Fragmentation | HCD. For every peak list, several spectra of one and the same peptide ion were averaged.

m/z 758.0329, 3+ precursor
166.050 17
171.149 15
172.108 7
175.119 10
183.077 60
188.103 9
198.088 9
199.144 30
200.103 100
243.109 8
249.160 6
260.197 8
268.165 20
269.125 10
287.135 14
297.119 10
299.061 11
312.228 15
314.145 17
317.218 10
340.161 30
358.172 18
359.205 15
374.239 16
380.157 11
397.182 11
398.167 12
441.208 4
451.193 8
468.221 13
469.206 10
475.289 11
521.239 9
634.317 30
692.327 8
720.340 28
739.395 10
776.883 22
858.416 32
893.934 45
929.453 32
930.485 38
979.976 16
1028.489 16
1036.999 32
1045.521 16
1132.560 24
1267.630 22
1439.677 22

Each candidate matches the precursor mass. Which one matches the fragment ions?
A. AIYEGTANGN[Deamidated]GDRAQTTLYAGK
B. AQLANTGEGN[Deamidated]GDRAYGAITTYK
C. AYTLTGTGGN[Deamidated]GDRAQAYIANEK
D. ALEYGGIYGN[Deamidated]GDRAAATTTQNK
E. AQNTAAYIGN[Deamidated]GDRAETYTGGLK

AQNTAAYIGN[Deamidated]GDRAETYTGGLK, option E.

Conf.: 99%
Annotated peaks: 200.10 (b2), 183.08 (b2-NH3), 893.93 (y17 2+), 1037.00 (y20 2+), 858.42 (y16 2+), 929.45 (y18 2+), 634.32 (y12 2+), 776.88 (y15 2+), 1267.63 (y12), 1439.68 (y14), 358.17 (internal NTAA), 314.15 (b3), 1028.49 (y20-NH3 2+), 374.24 (y4), 979.98 (y19 2+), 287.14 (internal NTA), 468.22 (b5-H2O), 398.17 (b4-NH3), 475.29 (y5), 397.18 (b4-H2O), 297.12 (b3-NH3), 269.13 (internal NTA-H2O), 317.22 (y3), 739.40 (y7), 469.21 (b5-NH3), 260.20 (y2), 243.11 (internal QN), 172.11 (a2)